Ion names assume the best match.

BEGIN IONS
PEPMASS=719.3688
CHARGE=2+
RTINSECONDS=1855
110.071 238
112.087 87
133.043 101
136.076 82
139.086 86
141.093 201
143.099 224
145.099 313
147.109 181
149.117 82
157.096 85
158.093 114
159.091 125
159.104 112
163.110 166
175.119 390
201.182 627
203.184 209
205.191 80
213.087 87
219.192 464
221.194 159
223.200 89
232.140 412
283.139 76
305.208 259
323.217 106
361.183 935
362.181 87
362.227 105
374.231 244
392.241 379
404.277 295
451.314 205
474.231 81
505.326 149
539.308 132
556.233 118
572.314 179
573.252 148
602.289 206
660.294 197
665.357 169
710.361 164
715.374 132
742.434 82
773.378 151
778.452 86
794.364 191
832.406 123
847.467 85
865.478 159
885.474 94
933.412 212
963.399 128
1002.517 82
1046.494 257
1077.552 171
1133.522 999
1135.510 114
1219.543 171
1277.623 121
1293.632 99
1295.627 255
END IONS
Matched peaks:
175.119 y1 +R
232.140 y2 +G
361.183 y3 +E
660.294 y6 +SPD
773.378 y7 +L
933.412 y8 +C[Carbamidomethyl]
1046.494 y9 +L
392.241 b1 +[iTRAQ8plex]-S
505.326 b2 +L
665.357 b3 +C[Carbamidomethyl]
778.452 b4 +L
865.478 b5 +S
1077.552 b7 +PD
158.093 y1-17
556.233 y5-17
847.467 b5-18
710.361 p-18(2+)
112.087 R-17 immonium
133.043 C(cam) immonium
Best match: [iTRAQ8plex]-SLC[Carbamidomethyl]LSPDEGR 99%
Formula: C52[13C]7H100N17[15N]O21S; Calculated mass: 1436.7236 Da; Precursor mass error: -0.4 ppm; Intensity explained: 34%; Backbone bonds with an ion: 8 of 9; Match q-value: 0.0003; Precursor neutral mass: 1436.723 Da; Stretches of unproven order: P6-D7

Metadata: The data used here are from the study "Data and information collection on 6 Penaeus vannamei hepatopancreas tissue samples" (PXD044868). The sample under study is from Penaeus vannamei. Experimental condition: material: hepatopancreas; treatment: white spot syndrome virus infection; time: 12 h post infection. The protein sample was treated with trypsin for digestion. Mass spectrometer used: Q Exactive HF.